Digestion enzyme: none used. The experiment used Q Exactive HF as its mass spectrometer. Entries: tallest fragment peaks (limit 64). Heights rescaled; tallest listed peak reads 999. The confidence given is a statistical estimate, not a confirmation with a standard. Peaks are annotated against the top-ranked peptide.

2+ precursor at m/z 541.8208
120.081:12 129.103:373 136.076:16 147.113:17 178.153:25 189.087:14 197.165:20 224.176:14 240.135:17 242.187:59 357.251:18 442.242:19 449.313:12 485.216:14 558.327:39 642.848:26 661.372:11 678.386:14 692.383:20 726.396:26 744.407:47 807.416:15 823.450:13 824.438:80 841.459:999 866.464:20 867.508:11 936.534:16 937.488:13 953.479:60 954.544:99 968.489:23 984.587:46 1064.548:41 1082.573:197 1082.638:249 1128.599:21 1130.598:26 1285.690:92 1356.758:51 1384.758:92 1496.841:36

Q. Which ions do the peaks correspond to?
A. 129.103 (y1-H2O) | 147.113 (y1) | 224.176 (b2-H2O) | 242.187 (b2) | 357.251 (y3) | 485.216 (int PWSN) | 558.327 (y5) | 726.396 (b6) | 744.407 (y6) | 823.450 (b7) | 824.438 (y7-NH3) | 841.459 (y7) | 936.534 (b8) | 954.544 (y8) | 1082.638 (p)

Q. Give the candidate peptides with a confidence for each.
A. KLPWSNPLK
Match probability: 0.99

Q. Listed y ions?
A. y1, y3, y5, y6, y7 and y8.

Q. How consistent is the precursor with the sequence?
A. Error -1.3 ppm vs. calculated m/z 541.8215.

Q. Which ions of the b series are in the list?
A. b2, b6, b7 and b8.

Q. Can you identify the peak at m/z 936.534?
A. The signal at m/z 936.534 corresponds to b8, namely the first 8 residues (KLPWSNPL), charge 1+.